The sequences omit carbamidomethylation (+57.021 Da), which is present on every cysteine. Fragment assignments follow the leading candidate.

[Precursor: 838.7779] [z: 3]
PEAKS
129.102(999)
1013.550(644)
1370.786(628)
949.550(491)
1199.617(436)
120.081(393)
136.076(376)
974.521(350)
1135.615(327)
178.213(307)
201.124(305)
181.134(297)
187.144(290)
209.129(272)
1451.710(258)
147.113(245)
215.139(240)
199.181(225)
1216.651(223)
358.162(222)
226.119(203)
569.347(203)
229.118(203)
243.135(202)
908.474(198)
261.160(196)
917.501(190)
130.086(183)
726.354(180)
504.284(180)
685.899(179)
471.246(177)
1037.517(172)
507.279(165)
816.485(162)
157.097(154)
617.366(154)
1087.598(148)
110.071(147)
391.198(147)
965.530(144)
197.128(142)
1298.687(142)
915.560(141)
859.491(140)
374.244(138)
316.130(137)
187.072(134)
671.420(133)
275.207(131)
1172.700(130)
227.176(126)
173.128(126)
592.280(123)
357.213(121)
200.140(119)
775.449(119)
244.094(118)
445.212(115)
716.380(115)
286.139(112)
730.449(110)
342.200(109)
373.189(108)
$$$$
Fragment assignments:
- 147.113: y(1) +K
- 275.207: y(2) +K
- 569.347: y(4) +FF
- 716.380: y(5) +M(ox)
- 1013.550: y(8) +PSL
- 507.279: y(8)²⁺
- 1199.617: y(10) +GE
- 1298.687: y(11) +V
- 391.198: b(3) +DKF
- 504.284: b(4) +L
- 617.366: b(5) +L
- 730.449: b(6) +L
- 859.491: b(7) +E
- 974.521: b(8) +D
- 1087.598: b(9) +L
- 1216.651: b(10) +E
- 129.102: y(1)-H2O
- 130.086: y(1)-NH3
- 949.550: y(8)-CH4SO
- 1135.615: y(10)-CH4SO
- 226.119: b(2)-H2O
- 373.189: b(3)-H2O
- 357.213: b(6)-NH3²⁺
- 286.139: internal-EVG
- 342.200: internal-LEV
- 358.162: internal-LED
- 374.244: internal-FLL
- 445.212: internal-PSLM(ox)
- 471.246: internal-LLED
- 592.280: internal-PSLM(ox)F
- 120.081: Imm-F
Match: DKFLLLEDLEVGEPSLM(ox)FFKK
Reliability: very strong, 99%
Alternative assignments: none
Precursor mass error: -0.3 ppm | Cleavages seen: 14 of 20 | Observed mass: 2513.312 Da | Order not fixed by the main ion series: D1-F3, G12-E13, P14-L16

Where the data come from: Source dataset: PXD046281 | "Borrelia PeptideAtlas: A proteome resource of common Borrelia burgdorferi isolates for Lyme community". Biological source: Borreliella burgdorferi. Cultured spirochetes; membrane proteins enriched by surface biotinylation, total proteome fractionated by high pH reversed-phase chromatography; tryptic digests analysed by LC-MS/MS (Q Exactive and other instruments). Conditions of this sample: run type: fraction series; strain: B31-5A4; extract: total proteome, high pH reversed-phase fractionation; fraction: fraction 10.